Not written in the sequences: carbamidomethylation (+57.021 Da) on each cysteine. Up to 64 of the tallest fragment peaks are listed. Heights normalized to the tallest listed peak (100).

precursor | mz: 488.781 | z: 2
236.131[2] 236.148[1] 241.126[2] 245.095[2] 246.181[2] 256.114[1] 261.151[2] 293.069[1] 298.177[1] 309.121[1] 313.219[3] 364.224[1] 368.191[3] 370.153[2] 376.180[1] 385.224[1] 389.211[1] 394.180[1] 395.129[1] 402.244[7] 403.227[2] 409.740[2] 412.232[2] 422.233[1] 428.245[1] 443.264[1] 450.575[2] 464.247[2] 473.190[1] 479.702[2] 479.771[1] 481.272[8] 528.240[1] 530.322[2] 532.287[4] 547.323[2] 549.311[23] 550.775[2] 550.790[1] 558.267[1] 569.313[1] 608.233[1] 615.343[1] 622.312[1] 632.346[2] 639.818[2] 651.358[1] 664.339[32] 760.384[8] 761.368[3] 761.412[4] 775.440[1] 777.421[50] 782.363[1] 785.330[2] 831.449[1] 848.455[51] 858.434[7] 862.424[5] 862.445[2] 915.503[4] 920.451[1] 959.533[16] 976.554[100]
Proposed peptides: {"KALDFLNR": "99%"}
PTMs: none
Molecular formula: C44H73N13O12
Calculated monoisotopic mass: 975.5502 Da
Cleavages seen: 5 of 7
Source protein: Uncharacterized protein (Amuc_0224, B2UMB8)
Taxon: Akkermansia muciniphila
Precursor neutral mass: 975.547 Da
Order not fixed by the main ion series: L6-R8
Marked peaks: 402.244 = y3, 549.311 = y4, 664.339 = y5, 777.421 = y6, 389.211 = y6++, 848.455 = y7, 313.219 = b3, 428.245 = b4, 385.224 = y3-NH3, 532.287 = y4-NH3, 760.384 = y6-NH3, 479.771 = p-H2O++, 976.554 = p

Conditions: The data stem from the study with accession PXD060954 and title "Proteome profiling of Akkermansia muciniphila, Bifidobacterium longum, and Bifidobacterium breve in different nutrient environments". Species of origin: Akkermansia muciniphila ATCC BAA-835. Experimental condition: strain: ATCC BAA-835; treatment: monoculture; medium: BHI base medium; material: cell pellet; time: 24 h. Digestion of the proteins employed trypsin. Acquisition was done on timsTOF Pro.